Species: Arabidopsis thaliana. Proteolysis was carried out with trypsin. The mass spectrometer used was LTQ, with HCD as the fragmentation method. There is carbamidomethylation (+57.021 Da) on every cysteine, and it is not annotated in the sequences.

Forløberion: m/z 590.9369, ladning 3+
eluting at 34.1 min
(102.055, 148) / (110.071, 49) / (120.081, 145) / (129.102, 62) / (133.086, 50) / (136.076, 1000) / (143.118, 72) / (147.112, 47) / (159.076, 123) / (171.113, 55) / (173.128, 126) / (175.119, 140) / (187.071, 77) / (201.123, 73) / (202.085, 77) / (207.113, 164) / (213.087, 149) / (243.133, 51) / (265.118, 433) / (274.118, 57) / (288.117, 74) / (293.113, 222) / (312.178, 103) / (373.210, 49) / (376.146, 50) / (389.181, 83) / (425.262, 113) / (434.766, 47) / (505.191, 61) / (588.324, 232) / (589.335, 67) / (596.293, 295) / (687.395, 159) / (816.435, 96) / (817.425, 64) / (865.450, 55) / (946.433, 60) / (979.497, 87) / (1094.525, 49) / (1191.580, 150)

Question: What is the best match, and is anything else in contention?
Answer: YETGEPDYEVYLHR [very strong, 99%]

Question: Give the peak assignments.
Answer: 175.12 y1, 312.18 y2, 425.26 y3, 588.32 y4, 687.40 y5, 816.44 y6, 979.50 y7, 1094.53 y8, 1191.58 y9, 596.29 y9++, 293.11 b2, 376.15 b3-H2O, 265.12 a2, 159.08 int TG, 187.07 int GE, 213.09 int PD, 288.12 int ETG, 505.19 int EPDY, 102.06 E immonium, 110.07 H immonium, 136.08 Y immonium

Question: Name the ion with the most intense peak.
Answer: The ion Y immonium gives the peak at m/z 136.076; it corresponds to the immonium ion of tyrosine.

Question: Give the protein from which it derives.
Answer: DEAD-box ATP-dependent RNA helicase 38 (RH38, Q93ZG7), residues 421 to 434; the same sequence is also encoded elsewhere (other genes: 2).

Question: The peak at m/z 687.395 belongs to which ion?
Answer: It is y5 at m/z 687.395: the last 5 residues (VYLHR), charge 1+.

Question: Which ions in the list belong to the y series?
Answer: y1, y2, y3, y4, y5, y6, y7, y8 and y9.